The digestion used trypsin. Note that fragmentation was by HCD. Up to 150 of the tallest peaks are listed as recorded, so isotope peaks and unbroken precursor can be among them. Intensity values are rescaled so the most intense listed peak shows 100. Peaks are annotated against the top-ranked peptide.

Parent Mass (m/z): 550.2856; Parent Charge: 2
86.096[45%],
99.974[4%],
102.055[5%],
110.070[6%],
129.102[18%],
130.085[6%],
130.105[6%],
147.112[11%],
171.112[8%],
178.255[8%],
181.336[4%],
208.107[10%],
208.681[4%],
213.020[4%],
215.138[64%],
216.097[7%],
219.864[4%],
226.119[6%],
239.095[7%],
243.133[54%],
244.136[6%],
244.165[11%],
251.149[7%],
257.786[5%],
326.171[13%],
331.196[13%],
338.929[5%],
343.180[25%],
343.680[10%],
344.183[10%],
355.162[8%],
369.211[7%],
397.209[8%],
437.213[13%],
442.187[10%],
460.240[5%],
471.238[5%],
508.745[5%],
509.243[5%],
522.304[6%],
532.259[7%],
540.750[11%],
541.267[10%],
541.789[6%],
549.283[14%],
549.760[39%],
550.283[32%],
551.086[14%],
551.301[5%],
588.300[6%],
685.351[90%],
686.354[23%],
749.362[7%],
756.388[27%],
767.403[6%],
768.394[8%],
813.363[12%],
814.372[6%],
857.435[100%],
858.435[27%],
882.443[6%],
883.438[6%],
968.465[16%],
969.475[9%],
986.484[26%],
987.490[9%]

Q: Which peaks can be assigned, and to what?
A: y8 = 857.435; y6 = 685.351; a2 = 215.138; b2 = 243.133; L/I immonium = 86.096; precursor++ = 550.283; y7 = 756.388; y8 iso1 = 858.435; y9 = 986.484; y6++ = 343.180; y6 iso1 = 686.354; y1-H2O = 129.102; y9-H2O = 968.465; y3 = 331.196; b3-H2O = 326.171; y2 = 244.165; y1 = 147.112; y6++ iso1 = 343.680; y9 iso1 = 987.490; y9-H2O iso1 = 969.475; b4-H2O = 397.209; internal PQE = 355.162; b2 iso1 = 244.136; y1-NH3 = 130.085; y5 = 588.300; internal PQ = 226.119; E immonium = 102.055; y4 = 460.240

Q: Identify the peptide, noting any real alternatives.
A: IETAPQESPK
Confidence: firm, 99%